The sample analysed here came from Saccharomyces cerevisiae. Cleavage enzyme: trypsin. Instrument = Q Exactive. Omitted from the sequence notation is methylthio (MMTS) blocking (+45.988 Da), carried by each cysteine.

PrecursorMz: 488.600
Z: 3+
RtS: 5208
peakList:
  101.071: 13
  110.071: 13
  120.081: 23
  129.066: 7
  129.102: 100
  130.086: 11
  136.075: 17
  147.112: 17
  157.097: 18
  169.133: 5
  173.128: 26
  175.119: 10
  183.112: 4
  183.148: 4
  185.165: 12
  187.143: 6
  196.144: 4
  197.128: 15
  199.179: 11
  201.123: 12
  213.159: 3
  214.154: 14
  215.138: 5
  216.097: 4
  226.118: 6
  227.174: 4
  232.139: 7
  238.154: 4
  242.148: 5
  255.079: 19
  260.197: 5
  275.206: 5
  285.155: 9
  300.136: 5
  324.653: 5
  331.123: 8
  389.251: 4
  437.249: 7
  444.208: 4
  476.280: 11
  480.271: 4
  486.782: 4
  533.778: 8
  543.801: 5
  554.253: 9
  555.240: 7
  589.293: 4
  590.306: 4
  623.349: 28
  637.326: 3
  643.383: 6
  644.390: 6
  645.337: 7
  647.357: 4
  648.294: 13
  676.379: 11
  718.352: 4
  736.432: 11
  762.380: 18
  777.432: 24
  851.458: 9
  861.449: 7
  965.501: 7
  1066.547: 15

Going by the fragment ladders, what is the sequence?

The precursor's neutral mass is 1462.778 Da, given m/z 488.600 and charge 3+.

Starting from water plus a proton (19.018), the y series reads from the C-terminus:
y1 147.112: +128.094 = K
y2 275.206: +128.094 = K
y3 389.251: +114.045 = N
y4 476.280: +87.029 = S
y5 623.349: +147.069 = F
y6 736.432: +113.083 = L/I
y7 851.458: +115.026 = D
y8 965.501: +114.043 = N
y9 1066.547: +101.046 = T
MH+ - last y ion: 397.24 = a gap that this step does not resolve

Series: b; read from: N-terminus; start: a proton (1.007):
b ion 157.097: +156.090 = possibly R, or G + V
b ion 285.155: +128.058 = Q

Joining the ladders at b 285.155 and y 1066.547: 113.09 = L/I

So far the sequence reads [gap 156.090]QLTNDLFSNKK, with masses in place of the unread parts. Each L may be isoleucine.

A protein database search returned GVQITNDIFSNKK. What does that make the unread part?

156.090: GV, 156.090 by calculation
Total: 1462.778 Da calculated, 1462.778 Da from the precursor.

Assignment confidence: almost certain
Fragment annotation:
m/z 129.102: a_2
m/z 623.349: y_5
m/z 120.081: F immonium
m/z 157.097: b_2
m/z 147.112: y_1
m/z 197.128: int IT-18
m/z 1066.547: y_9
m/z 214.154: int QI-28
m/z 101.071: Q immonium
m/z 130.086: y_1-17
m/z 476.280: y_4
m/z 736.432: y_6
m/z 851.458: y_7
m/z 285.155: b_3
m/z 533.778: y_9(2+)
m/z 331.123: int TND
m/z 965.501: y_8
m/z 645.337: y_11-18(2+)
m/z 187.143: int IT-28
m/z 215.138: int IT
m/z 275.206: y_2
m/z 242.148: int QI
m/z 216.097: int TN
m/z 444.208: int ITND
m/z 389.251: y_3